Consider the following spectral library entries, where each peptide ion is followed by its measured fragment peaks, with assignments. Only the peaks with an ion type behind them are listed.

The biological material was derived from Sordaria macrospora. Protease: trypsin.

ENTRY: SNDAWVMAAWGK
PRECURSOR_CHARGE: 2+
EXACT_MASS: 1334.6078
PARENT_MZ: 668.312
         m/z    Rel. Int.   annotation
--------------------------------------
     129.102           10        y1-18
     130.087            2        y1-17
     147.113           10           y1
     159.092           36        imm W
     174.087            6           a2
     185.055           13        b2-17
     186.124            4        y2-18
     187.071            2       int DA
     187.107            1        y2-17
     202.082           44           b2
     204.134           32           y2
     230.077            9       int ND
     230.128            2    int AW-28
     231.116            2       int VM
     258.125           10       int AW
     258.160            3    int WV-28
     274.122            9      int MAA
     286.157            3       int WV
     299.097            6        b3-18
     300.082           28        b3-17
     301.115            8      int NDA
     302.154            6      int VMA
     317.109          100           b3
     329.158            2      int AAW
     357.191            4      int AWV
     360.152           10           a4
     370.136            8        b4-18
     371.118           17        b4-17
     388.146           24           b4
     390.213           63           y3
     460.201            8     int MAAW
     461.250           34           y4
     472.219            2     int DAWV
     488.232            4     int AWVM
     532.288           39           y5
     546.231            9           a5
     557.199            7        b5-17
     574.230           13           b5
     656.267            2        b6-17
     663.329           76           y6
     673.295            3           b6
     762.398           91           y7
     948.475           69           y8
    1019.507           24           y9
    1134.539           18          y10
Match confidence: confident, 99%